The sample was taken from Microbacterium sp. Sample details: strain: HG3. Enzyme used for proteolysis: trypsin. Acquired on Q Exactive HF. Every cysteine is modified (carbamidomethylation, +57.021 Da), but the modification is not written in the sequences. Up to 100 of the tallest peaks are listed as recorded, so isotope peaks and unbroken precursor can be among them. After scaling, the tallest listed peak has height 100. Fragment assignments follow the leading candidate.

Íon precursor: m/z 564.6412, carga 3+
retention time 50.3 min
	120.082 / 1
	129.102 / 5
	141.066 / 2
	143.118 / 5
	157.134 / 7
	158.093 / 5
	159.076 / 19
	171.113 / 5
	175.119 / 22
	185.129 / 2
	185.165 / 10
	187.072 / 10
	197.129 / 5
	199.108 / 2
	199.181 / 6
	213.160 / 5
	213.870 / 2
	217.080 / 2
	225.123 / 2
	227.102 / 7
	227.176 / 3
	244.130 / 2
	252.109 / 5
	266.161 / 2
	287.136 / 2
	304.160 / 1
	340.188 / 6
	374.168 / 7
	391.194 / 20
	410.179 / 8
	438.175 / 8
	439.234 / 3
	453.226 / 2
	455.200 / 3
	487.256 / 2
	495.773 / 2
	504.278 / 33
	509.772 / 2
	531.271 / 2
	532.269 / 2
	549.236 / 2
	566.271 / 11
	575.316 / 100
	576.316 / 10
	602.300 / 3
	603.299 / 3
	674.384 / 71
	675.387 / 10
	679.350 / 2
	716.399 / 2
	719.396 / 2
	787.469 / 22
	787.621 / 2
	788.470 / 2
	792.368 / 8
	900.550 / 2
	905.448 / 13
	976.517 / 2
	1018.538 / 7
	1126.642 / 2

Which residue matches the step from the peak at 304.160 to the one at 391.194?
Peak-to-peak difference 87.034; matches serine (S), residue mass 87.032.

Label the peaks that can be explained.
575.32 y5; 674.38 y6; 504.28 y4; 175.12 y1; 787.47 y7; 391.19 y3; 159.08 a2; 905.45 b8; 566.27 b5; 185.17 internal LV-CO; 576.32 y5 isotope; 675.39 y6 isotope; 187.07 b2; 410.18 a4; 438.18 b4; 792.37 b7; 374.17 y3-NH3; 227.10 internal PE; 1018.54 b9; 157.13 internal AL-CO; 199.18 internal LL-CO; 340.19 internal PEL; 252.11 internal NH; 158.09 y1-NH3; 171.11 internal VA; 143.12 internal VA-CO; 213.16 internal LV; 227.18 internal LL; 1126.64 y10; 185.13 internal AL; 217.08 internal SE; 266.16 internal HK; 453.23 b8++; 788.47 y7 isotope; 549.24 b5-NH3; 287.14 y2-NH3; 244.13 y4-NH3++; 900.55 y8; 199.11 internal PE-CO; 487.26 y4-NH3; 509.77 b9++; 304.16 y2

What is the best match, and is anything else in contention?
DANHKPELLVALSER - 0.98

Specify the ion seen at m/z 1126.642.
Assignment for m/z 1126.642: y10, i.e. the last 10 residues (PELLVALSER), charge 1+.